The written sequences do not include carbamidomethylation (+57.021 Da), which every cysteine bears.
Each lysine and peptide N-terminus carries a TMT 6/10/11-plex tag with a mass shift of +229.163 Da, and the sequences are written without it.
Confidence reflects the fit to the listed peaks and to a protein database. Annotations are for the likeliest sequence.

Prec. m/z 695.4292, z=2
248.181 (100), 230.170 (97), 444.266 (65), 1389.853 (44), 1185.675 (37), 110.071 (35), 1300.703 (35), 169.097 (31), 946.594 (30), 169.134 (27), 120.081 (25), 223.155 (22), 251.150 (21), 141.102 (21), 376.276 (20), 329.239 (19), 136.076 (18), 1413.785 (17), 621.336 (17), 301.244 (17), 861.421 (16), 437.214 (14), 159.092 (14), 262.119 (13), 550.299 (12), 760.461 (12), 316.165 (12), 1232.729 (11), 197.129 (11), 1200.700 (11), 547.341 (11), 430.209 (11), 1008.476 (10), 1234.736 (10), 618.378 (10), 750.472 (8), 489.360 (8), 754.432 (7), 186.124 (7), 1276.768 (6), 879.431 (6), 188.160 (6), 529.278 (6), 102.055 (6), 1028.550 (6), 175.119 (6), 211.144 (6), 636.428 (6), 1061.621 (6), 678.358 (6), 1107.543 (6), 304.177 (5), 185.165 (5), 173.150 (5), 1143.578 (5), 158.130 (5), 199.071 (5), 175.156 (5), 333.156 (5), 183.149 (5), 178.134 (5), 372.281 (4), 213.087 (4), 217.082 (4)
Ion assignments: {"y2+ +KL": 489.360, "y3+ +F": 636.428, "y4+ +N": 750.472, "y6+ +PV": 946.594, "y7+ +D": 1061.621, "b1+ +V": 329.239, "b2+ +D": 444.266, "b5+ +PVN": 754.432, "a1+": 301.244, "p+": 1389.853, "F immonium": 120.081, "cleaved tag": 230.170}
Best match: VDPVNFKL
Confidence in the match: 98%
Modifications: only the fixed ones | Elemental formula: C60[13C]8H110N12[15N]2O16 | Calculated mass: 1388.8433 Da | Precursor error: +0.4 ppm | Share of listed intensity explained: 32% | Bonds covered: 5 of 7 | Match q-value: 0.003 | Neutral mass: 1388.844 Da | Peptide ends: one end was not made by the enzyme | Residues whose order the peaks leave open: P3-V4, K7-L8

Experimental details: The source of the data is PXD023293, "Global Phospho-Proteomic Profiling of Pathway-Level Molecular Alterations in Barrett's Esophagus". This sample is of Homo sapiens origin. The sample: material: esophageal biopsy; multiplexed: Barrett's esophagus, paired adjacent normal and non-Barrett's control biopsies. For digestion, trypsin was used. Source instrument: Q Exactive HF-X. Note that fragments of known charge are reported as if singly charged.